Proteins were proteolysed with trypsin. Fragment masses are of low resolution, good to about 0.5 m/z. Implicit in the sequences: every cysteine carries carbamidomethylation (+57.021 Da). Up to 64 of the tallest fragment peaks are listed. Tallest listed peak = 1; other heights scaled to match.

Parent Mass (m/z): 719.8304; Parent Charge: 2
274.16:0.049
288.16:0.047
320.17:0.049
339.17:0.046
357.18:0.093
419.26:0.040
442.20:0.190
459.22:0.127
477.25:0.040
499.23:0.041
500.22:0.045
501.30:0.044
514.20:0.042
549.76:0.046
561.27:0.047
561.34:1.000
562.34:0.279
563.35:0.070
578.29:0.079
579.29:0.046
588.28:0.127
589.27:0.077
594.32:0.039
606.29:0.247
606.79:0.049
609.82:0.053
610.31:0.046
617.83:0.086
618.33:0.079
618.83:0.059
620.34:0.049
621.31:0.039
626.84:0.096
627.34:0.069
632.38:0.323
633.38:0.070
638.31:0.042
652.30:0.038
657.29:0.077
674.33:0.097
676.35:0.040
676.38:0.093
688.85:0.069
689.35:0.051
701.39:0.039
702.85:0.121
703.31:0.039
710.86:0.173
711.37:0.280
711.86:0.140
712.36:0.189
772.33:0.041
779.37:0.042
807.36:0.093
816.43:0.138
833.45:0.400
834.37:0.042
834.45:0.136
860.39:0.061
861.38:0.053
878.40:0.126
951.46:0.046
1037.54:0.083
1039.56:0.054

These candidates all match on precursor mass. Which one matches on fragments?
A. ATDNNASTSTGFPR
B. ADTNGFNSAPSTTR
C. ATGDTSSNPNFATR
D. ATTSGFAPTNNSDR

ADTNGFNSAPSTTR, listed as B. b and y ions with a match: 5 for A, 10 for B, 2 for C and 3 for D.

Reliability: 99%
Annotated peaks:
561.34	y5
833.45	y8
632.38	y6
562.34	y5 isotope
606.29	b6
442.20	b5-NH3
710.86	parent-H2O++
816.43	y8-NH3
459.22	b5
588.28	b6-H2O
878.40	b9
626.84	y12++
807.36	b8
617.83	y12-H2O++
1037.54	y10
578.29	a6
633.38	y6 isotope
860.39	b9-H2O
288.16	b3
779.37	a8
834.37	y8 isotope
703.31	b7-NH3
701.39	y7-H2O